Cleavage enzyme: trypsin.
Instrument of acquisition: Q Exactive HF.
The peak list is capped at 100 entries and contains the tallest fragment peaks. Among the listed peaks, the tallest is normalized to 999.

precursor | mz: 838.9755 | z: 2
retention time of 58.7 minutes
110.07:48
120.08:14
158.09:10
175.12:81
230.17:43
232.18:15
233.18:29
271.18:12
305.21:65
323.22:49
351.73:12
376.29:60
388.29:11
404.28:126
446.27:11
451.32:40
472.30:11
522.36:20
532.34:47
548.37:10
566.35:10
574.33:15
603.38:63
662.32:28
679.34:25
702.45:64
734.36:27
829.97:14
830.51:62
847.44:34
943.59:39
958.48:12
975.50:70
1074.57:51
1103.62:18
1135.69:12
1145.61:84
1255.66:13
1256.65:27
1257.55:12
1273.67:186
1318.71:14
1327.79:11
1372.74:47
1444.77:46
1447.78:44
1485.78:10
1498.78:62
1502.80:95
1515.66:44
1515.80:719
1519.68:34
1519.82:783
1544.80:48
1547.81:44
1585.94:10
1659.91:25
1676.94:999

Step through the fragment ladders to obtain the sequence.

The neutral mass of the precursor (m/z 838.9755, 2+) is 1675.936 Da.

Beginning at water plus a proton (19.018), read the y ions from the C-terminus:
y1 175.12: +156.10 = R
y? 446.27: +271.15 = residues left unassigned
y? 574.33: +128.06 = Q
y? 734.36: +160.03 = C(+57.02)
y? 847.44: +113.08 = L/I
y? 975.50: +128.06 = Q
y? 1074.57: +99.07 = V
y? 1145.61: +71.04 = A
y? 1273.67: +128.06 = Q
What remains between the final y ion and the whole peptide (MH+)? 403.27 = V with the terminal +304.21

b series read N-terminus first; origin at a proton (1.007):
b1 404.28: +403.27 = V with the terminal +304.21
b2 532.34: +128.06 = Q
b3 603.38: +71.04 = A
b4 702.45: +99.07 = V
b5 830.51: +128.06 = Q
b6 943.59: +113.08 = L/I
b7 1103.62: +160.03 = C(+57.02)
b9 1318.71: +215.09 = tentatively N + T, or Q + S, order unknown
Whole peptide (MH+, less water) minus the last b ion: 340.22 = residues left unassigned

Across the two ladders, b 1318.71 to the complement of y 446.27: 87.03 = S
Across the two ladders, b 1318.71 to the complement of y 175.12: 184.12 = tentatively A + L/I, order unknown

What the steps support is (tmtpro)-VQAVQLC(cam)QS(184.12 Da)R; they leave the rest open. Each L may be isoleucine.

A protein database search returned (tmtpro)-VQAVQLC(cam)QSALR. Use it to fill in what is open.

Gap 184.12 -> AL (184.121)
The peptide's calculated mass is 1675.936 Da.

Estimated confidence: 0.99
Identified fragments: 158.09 y1-NH3, 175.12 y1, 271.18 y2-NH3, 305.21 cleaved tag, 376.29 a1, 404.28 b1, 446.27 y4, 532.34 b2, 574.33 y5, 603.38 b3, 702.45 b4, 734.36 y6, 829.97 precursor-H2O 2+, 830.51 b5, 847.44 y7, 943.59 b6, 958.48 y8-NH3, 975.50 y8, 1074.57 y9, 1103.62 b7, 1145.61 y10, 1255.66 y11-H2O, 1256.65 y11-NH3, 1273.67 y11, 1318.71 b9, 1676.94 precursor